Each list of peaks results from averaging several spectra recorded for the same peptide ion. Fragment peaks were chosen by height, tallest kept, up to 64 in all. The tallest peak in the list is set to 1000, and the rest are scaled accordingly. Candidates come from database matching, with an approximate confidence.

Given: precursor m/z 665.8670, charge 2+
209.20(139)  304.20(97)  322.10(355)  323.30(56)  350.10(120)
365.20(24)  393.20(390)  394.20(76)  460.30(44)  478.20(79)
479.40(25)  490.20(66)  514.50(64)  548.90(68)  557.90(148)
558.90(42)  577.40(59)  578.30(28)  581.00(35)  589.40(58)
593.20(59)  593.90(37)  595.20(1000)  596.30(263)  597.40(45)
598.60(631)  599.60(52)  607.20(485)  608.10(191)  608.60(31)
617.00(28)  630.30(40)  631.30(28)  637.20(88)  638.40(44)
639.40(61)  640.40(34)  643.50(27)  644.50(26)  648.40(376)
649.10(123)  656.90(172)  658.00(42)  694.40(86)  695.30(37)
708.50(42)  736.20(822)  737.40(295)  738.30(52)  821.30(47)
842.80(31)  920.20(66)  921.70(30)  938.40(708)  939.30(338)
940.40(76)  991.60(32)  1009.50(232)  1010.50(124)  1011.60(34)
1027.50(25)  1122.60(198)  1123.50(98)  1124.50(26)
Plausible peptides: {"AHLAPFVPGHSVV": "99%"}
Mods: none | Monoisotopic mass: 1329.7194 Da | Explained intensity: 66% | Bond coverage: 10 of 12 | Protein: Glycine dehydrogenase (decarboxylating) (gcvP, P33195) | Species: Escherichia coli
Matched peaks: b2+ (209.20); y3+ or b3-H2O+ (304.20); b3+ (322.10); a4+ (365.20); b4+ (393.20); b4+ isotope (394.20); b5+ (490.20); b11++ (557.90); y6-H2O+ (577.40); y6-H2O+ isotope (578.30); y6+ (595.20); y6+ isotope (596.30); b12++ (607.20); y12++ (630.30); b6+ (637.20); prec-H2O++ (656.90); y7+ (694.40); y7+ isotope (695.30); b7+ (736.20); y9+ (938.40); y9+ isotope (939.30); y10-H2O+ (991.60); y10+ (1009.50); y10+ isotope (1010.50); b10+ (1027.50); y11+ (1122.60); y11+ isotope (1123.50)

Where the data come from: The biological source of the sample is Escherichia coli. Fragmented using CID. MS2 resolution: low (0.5 m/z tolerance).